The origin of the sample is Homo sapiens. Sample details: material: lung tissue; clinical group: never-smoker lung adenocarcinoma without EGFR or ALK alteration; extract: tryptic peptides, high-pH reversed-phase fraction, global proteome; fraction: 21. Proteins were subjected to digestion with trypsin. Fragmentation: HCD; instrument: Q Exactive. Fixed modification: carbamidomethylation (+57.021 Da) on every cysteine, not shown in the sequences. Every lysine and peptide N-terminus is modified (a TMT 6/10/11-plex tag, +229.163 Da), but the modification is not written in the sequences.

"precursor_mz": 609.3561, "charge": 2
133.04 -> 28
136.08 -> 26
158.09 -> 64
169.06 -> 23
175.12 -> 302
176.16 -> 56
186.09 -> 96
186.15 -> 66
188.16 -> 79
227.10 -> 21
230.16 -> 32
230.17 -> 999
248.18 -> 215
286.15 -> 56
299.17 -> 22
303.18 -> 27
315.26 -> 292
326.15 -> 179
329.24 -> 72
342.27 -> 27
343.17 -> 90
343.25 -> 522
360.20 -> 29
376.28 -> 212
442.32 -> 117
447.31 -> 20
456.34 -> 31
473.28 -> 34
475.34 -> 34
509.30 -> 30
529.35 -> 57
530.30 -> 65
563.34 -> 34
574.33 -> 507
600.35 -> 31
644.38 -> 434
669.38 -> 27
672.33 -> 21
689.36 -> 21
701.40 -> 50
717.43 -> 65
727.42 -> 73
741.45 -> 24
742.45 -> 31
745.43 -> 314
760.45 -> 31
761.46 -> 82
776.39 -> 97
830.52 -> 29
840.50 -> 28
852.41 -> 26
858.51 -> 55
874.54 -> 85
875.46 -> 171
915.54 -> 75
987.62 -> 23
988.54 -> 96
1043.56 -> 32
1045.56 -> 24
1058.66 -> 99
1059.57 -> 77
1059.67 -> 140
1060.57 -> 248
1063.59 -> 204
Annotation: 175.12 = y1 +R; 303.18 = y2 +Q; 360.20 = y3 +G; 473.28 = y4 +I; 574.33 = y5 +T; 689.36 = y6 +D; 776.39 = y7 +S; 875.46 = y8 +V; 343.25 = b1 +L; 442.32 = b2 +V; 529.35 = b3 +S; 644.38 = b4 +D; 745.43 = b5 +T; 858.51 = b6 +I; 915.54 = b7 +G; 158.09 = y1-NH3; 286.15 = y2-NH3; 343.17 = y3-NH3; 672.33 = y6-NH3; 727.42 = b5-H2O; 840.50 = b6-H2O; 315.26 = a1; 717.43 = a5; 830.52 = a6; 600.35 = p-H2O 2+; 186.09 = int(GQ); 299.17 = int(IGQ); 230.17 = cleaved tag
Likeliest peptide: LVSDTIGQR (99%)
Modifications: only the fixed ones
Elemental formula: C49[13C]4H93N14[15N]O17
Monoisotopic mass: 1216.6978 Da
Mass error: -0.2 ppm
Explained intensity: 64%
Protein: Microtubule-actin cross-linking factor 1, isoforms 6/7 (MACF1, O94854)
Protein positions: 1781-1789
Order not shown by the fragments: none